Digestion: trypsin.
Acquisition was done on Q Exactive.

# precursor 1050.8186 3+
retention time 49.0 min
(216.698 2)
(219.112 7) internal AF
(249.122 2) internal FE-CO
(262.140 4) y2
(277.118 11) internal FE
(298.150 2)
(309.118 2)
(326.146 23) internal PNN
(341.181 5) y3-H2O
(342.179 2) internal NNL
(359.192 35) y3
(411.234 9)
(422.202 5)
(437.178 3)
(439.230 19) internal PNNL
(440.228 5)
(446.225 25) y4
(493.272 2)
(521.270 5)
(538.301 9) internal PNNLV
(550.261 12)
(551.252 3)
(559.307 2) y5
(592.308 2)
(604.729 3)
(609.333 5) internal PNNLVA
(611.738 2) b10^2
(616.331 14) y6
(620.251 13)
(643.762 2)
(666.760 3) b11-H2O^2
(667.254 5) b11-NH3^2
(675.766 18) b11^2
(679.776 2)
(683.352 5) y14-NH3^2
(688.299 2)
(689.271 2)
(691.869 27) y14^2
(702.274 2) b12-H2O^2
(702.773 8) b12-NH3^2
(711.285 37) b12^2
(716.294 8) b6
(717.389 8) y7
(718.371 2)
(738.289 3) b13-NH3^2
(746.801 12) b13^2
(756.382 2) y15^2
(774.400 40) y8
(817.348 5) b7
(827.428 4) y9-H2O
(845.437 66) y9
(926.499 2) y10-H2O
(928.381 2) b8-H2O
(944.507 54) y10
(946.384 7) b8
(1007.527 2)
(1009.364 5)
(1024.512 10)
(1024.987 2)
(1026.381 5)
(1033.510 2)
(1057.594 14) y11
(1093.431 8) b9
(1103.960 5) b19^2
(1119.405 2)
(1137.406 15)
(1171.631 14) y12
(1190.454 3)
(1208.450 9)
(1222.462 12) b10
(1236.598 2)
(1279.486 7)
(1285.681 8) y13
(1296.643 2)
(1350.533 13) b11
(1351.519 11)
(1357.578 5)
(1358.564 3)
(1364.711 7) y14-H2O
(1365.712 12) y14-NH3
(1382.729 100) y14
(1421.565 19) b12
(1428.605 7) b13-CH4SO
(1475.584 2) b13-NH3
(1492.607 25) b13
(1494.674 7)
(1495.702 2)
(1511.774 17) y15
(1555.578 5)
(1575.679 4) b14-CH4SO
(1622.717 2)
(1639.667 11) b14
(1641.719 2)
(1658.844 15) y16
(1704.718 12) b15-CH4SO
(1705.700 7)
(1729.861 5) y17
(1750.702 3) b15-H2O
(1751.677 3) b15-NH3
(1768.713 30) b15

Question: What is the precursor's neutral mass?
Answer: A neutral mass of 3149.434 Da follows from (m/z − 1.00728) × 3.

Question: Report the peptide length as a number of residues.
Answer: Residues: 29.

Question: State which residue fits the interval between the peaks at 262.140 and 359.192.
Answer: The separation is 97.052, consistent with proline (P) at residue mass 97.053.

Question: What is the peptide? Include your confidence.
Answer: NVSDYHTEM[Oxidation]EQAAFEPNNLVAGTGLSPDK - 99%

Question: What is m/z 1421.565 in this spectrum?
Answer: The peak at m/z 1421.565 comes from b12, that is, the first 12 residues (NVSDYHTEMEQA), charge 1+.

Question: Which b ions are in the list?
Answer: b6, b7, b8, b9, b10, b11, b12, b13, b14, b15 and b19.

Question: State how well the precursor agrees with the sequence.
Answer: The expected m/z is 1050.8155, making the error +2.9 ppm.

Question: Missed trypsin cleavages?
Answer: No missed sites.